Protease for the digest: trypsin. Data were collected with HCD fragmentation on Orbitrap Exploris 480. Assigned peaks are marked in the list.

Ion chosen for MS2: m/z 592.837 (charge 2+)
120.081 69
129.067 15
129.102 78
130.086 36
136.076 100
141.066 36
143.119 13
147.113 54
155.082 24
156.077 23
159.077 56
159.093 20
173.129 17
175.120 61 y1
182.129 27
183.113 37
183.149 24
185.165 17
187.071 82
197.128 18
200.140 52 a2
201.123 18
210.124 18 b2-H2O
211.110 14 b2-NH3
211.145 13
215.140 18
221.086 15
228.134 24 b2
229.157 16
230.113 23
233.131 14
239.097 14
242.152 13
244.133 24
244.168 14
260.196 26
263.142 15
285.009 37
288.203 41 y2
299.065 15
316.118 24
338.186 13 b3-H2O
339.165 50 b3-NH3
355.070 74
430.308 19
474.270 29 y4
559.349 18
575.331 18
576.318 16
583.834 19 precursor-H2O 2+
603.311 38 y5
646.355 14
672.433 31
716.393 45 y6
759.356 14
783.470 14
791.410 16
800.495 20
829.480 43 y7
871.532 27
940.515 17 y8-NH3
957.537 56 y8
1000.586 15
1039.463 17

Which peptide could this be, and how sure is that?
1. QVQLLEGEIR (near certain, 99%)

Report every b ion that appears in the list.
b2.

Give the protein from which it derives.
Serine/threonine-protein phosphatase (GLC7, A0ABP0BM04, Sporothrix eucalyptigena), residues 28 to 37; it is shared, with other genes numbering 1.